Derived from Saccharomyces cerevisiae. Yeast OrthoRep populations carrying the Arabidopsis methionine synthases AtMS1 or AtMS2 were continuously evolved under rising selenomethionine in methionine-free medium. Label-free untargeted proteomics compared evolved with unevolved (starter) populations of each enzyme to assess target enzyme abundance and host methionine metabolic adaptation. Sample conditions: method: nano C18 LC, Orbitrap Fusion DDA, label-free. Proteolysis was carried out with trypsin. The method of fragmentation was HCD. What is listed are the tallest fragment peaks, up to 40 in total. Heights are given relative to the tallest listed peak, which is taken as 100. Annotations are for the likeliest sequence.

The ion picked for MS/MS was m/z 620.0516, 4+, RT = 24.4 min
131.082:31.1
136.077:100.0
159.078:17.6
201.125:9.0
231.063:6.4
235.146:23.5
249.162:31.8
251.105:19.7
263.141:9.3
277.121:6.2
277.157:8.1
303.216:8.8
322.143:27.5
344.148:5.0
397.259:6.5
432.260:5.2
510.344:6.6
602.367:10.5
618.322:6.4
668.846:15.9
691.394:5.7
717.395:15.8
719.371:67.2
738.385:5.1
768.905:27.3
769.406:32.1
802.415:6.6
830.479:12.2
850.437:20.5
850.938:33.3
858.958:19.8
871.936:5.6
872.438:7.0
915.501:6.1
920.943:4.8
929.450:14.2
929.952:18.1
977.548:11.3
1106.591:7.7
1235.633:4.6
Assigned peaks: 397.259 -> y3 | 510.344 -> y4 | 871.936 -> y14²⁺ | 929.450 -> y15²⁺ | 277.157 -> b2 | 920.943 -> y15-NH3²⁺ | 249.162 -> a2 | 344.148 -> internal LDD | 136.077 -> immonium Y | 872.438 -> y14²⁺ iso1 | 929.952 -> y15²⁺ iso1
Candidate: YLDDIDTMYHEESQNLIHLK [90%]
Modifications: none
Calculated mass: 2476.1580 Da
Error: +7.8 ppm
Bonds covered: 5 of 19